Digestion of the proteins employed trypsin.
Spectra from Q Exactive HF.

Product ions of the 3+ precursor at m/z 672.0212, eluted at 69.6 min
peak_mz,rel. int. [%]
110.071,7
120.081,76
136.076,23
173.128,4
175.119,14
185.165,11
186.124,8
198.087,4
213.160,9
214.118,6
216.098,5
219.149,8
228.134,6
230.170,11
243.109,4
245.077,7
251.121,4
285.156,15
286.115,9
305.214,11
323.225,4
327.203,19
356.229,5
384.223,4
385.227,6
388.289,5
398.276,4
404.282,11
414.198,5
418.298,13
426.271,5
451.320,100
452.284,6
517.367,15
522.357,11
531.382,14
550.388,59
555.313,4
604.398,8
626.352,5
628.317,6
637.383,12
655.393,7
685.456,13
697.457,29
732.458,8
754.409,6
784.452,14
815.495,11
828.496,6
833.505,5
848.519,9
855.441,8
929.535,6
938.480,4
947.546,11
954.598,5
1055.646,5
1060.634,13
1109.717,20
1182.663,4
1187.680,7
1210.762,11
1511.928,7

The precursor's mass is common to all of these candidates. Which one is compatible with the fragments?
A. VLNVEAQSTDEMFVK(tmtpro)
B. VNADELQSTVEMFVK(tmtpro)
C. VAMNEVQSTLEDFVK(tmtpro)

Option A: VLNVEAQSTDEMFVK(tmtpro).

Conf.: 0.99
Labelled peaks: y1 451.320, imm F 120.081, y2 550.388, y3 697.457, b3 327.203, a2 185.165, intact tag 305.214, b2 213.160, int NV-CO 186.124, int DE 245.077, y4 828.496, int NV 214.118, int LN 228.134, b7 754.409, b4 426.271, int NVEA 414.198, int QS 216.098, b6 626.352, b5 555.313, int QS-H2O 198.087, a4 398.276